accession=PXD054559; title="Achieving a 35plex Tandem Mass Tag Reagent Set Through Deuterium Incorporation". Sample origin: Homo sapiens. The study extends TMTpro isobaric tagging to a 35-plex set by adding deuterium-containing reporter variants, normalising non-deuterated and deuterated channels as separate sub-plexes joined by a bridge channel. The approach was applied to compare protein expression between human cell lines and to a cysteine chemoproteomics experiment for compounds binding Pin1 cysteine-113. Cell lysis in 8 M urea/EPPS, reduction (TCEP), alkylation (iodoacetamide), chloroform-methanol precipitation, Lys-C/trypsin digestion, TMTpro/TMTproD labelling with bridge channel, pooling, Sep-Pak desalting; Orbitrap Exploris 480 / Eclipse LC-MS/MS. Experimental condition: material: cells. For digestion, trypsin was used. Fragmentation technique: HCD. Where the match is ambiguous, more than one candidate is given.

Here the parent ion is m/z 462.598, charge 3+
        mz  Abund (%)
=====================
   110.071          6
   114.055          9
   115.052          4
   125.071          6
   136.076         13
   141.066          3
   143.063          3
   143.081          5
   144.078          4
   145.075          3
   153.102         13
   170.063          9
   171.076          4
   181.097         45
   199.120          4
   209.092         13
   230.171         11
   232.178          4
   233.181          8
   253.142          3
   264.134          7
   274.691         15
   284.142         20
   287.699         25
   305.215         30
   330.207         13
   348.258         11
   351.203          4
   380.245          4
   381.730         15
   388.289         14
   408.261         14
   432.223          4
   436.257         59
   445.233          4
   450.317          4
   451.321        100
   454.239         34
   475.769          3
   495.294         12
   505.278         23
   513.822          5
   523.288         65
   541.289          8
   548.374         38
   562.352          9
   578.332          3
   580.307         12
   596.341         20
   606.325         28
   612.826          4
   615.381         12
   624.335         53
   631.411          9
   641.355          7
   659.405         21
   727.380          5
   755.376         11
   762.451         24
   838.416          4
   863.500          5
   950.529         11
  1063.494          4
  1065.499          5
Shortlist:
1. (+304.21)-MSTMT(-18.01)PK(+304.21), 0.90
PTMs: a TMTpro tag on the N-terminus, dehydration on T5 and a TMTpro tag on K7; Elemental formula: C48[13C]14H106N10[15N]4O16S2; Cleavages seen: 6 of 6; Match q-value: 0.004; Protein match: Transmembrane emp24 domain-containing protein 2 (TMED2, Q15363); Residues: 98-104; Precursor neutral mass: 1384.772 Da; Stretches of unproven order: none
Fragment matches:
| m/z | ion |
|---|---|
| 451.321 | y1 |
| 548.374 | y2 |
| 274.691 | y2^2 |
| 631.411 | y3 |
| 762.451 | y4 |
| 381.730 | y4^2 |
| 863.500 | y5 |
| 950.529 | y6 |
| 475.769 | y6^2 |
| 436.257 | b1 |
| 523.288 | b2 |
| 624.335 | b3 |
| 755.376 | b4 |
| 838.416 | b5 |
| 505.278 | b2-H2O |
| 606.325 | b3-H2O |
| 408.261 | a1 |
| 495.294 | a2 |
| 596.341 | a3 |
| 727.380 | a4 |
| 153.102 | int. T(-18.01)P-CO |
| 181.097 | int. T(-18.01)P |
| 305.215 | tag ion |